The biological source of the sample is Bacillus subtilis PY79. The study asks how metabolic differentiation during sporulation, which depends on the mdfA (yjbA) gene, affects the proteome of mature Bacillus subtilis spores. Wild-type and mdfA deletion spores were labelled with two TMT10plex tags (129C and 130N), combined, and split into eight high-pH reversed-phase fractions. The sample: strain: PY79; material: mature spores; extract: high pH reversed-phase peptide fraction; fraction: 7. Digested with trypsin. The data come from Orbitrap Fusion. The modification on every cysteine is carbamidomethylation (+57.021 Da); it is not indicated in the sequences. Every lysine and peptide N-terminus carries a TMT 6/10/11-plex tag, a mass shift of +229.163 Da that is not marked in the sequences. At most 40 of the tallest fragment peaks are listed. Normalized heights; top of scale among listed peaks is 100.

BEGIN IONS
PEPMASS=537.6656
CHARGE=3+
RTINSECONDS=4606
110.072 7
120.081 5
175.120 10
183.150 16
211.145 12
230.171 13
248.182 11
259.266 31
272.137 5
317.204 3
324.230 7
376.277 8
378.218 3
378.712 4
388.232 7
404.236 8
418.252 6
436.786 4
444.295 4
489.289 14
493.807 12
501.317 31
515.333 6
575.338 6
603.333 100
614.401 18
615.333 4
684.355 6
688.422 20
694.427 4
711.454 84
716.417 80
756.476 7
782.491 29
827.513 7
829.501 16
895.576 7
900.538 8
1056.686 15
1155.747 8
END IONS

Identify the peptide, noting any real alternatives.
STANLLAPIIVNR (prob. 0.99)

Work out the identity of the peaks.
175.120 y(1)
183.150 int. PI-CO
211.145 int. PI
230.171 whole tag
272.137 y(2)-NH3
317.204 b(1)
324.230 int. PII
388.232 y(3)
418.252 b(2)
489.289 b(3)
501.317 y(4)
575.338 a(4)
603.333 b(4)
614.401 y(5)
688.422 a(5)
694.427 y(6)-NH3
711.454 y(6)
716.417 b(5)
782.491 y(7)
829.501 b(6)
895.576 y(8)
900.538 b(7)

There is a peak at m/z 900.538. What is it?
The peak at m/z 900.538 is the ion b(7), which here means the first 7 residues (STANLLA), charge 1+.